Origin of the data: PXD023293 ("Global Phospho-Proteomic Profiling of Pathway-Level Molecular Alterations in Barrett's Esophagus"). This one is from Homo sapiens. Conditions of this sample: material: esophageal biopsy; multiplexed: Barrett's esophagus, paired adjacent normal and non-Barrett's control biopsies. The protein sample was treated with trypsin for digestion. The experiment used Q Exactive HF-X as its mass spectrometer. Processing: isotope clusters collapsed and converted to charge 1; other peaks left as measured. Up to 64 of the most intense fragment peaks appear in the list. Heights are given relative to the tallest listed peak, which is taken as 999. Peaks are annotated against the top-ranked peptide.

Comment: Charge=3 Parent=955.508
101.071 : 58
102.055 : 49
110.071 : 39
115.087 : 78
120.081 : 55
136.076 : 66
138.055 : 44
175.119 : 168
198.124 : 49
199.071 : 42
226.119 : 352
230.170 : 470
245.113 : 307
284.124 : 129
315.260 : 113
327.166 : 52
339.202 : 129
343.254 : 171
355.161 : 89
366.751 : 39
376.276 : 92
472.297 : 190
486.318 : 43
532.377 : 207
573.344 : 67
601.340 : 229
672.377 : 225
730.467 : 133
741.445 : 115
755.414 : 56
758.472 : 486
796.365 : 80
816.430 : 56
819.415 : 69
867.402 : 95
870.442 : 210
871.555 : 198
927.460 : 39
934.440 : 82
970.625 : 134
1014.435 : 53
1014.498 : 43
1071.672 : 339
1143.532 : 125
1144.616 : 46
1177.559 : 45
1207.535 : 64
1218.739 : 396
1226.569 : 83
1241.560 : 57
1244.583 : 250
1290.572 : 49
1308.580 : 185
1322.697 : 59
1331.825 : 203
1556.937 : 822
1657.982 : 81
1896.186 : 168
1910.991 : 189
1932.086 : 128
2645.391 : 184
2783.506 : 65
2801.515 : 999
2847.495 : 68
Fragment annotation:
175.119,y1 +R
532.377,y2 +K[TMT6plex]
758.472,y4 +PE
871.555,y5 +L
970.625,y6 +V
1071.672,y7 +T
1218.739,y8 +F
1331.825,y9 +L
1556.937,y11 +PQ
1657.982,y12 +T
343.254,b1 +[TMT6plex]-I
472.297,b2 +E
601.340,b3 +E
672.377,b4 +A
819.415,b5 +M[Oxidation]
934.440,b6 +D
1207.535,b9 +GSE
1308.580,b10 +T
741.445,y4-NH3
755.414,b5-CH4SO
870.442,b6-CH4SO
927.460,b7-CH4SO
1014.498,b8-CH4SO
1143.532,b9-CH4SO
1244.583,b10-CH4SO
1290.572,b10-H2O
315.260,a1
573.344,a3
198.124,int PQ-CO
226.119,int PQ
327.166,int TPQ
339.202,int PQL
101.071,imm(Q)
102.055,imm(E)
120.081,imm(F)
230.170,intact tag
Interpretation: [TMT6plex]-IEEAM[Oxidation]DGSETPQLFTVLPEK[TMT6plex]R
Chance of being right: 0.99
Share of listed intensity explained: 65%
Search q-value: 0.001
Precursor neutral mass: 2863.502 Da
Stretches of unproven order: G7-E9, P11-Q12, P18-E19